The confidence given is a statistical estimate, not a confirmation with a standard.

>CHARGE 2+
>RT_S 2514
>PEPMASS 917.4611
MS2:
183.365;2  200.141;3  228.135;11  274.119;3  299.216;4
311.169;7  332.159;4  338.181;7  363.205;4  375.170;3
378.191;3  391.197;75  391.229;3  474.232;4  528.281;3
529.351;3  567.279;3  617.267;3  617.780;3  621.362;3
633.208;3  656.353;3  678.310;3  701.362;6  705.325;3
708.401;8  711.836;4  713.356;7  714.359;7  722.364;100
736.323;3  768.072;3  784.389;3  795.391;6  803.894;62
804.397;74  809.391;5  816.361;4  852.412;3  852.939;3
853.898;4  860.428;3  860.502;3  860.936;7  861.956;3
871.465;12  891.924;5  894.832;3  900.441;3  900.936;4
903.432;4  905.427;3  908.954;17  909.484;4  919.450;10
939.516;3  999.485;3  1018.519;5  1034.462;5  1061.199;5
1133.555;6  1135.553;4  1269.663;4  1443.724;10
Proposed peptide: NLYPNVDFYSGIIYR (prob. 99%)
Mods: none
Calculated mass: 1832.9097 Da
Mass error: -1.1 ppm
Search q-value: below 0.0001
Measured neutral mass: 1832.908 Da
Order not fixed by the main ion series: P4-V6, G11-I13, Y14-R15
Peak labels: 200.141 = a2; 228.135 = b2; 311.169 = internal-PNV; 338.181 = y2; 363.205 = a3; 391.197 = b3; 474.232 = internal-YPNV; 567.279 = y9++; 621.362 = y5; 701.362 = b6; 708.401 = y6; 713.356 = y12-H2O++; 722.364 = y12++; 736.323 = internal-PNVDFY; 795.391 = y13-NH3++; 803.894 = y13++; 804.397 = y13++ M+1; 860.428 = y14++; 871.465 = y7; 908.954 = parent-NH3++; 1018.519 = y8; 1133.555 = y9; 1443.724 = y12

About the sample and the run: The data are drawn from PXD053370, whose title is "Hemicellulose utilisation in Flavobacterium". The biological material was derived from Flavobacterium sp. F52. Recorded for this sample: strain: DSM2064 (UW101); material: whole cells; medium: minimal A medium with xyloglucan. The proteins underwent trypsin digestion. Analysis was carried out on Orbitrap Fusion.